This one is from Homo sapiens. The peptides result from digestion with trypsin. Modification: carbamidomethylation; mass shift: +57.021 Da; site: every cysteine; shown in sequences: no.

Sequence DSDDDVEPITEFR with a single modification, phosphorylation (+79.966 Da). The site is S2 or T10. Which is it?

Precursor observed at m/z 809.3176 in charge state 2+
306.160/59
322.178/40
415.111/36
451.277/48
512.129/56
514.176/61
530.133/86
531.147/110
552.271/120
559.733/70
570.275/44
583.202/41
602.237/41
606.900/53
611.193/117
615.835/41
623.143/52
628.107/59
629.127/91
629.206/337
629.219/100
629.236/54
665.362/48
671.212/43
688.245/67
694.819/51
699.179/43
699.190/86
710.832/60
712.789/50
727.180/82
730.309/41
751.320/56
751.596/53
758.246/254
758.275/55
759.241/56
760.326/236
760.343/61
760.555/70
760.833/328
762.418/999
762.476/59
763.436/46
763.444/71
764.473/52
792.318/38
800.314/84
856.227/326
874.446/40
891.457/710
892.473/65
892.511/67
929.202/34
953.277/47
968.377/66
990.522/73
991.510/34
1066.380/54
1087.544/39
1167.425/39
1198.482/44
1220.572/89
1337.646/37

Checked against y6 at 762.418, b7 at 856.227 and y7 at 891.457: S2 fits, no fit for T10. The site is S2: DS(+79.97)DDDVEPITEFR.

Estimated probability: 99%
Marked peaks:
| m/z | ion |
|---|---|
| 552.27 | y4 |
| 665.36 | y5 |
| 762.42 | y6 |
| 891.46 | y7 |
| 990.52 | y8 |
| 1220.57 | y10 |
| 628.11 | b5 |
| 727.18 | b6 |
| 856.23 | b7 |
| 953.28 | b8 |
| 1066.38 | b9 |
| 1167.43 | b10 |
| 874.45 | y7-NH3 |
| 1087.54 | y9-H2O |
| 415.11 | b4-H3PO4 |
| 530.13 | b5-H3PO4 |
| 629.21 | b6-H3PO4 |
| 758.25 | b7-H3PO4 |
| 968.38 | b9-H3PO4 |
| 1198.48 | b11-H3PO4 |
| 699.19 | a6 |
| 760.33 | prec-H3PO4²⁺ |
| 800.31 | prec-H2O²⁺ |
| 760.83 | prec-H3PO4²⁺ iso1 |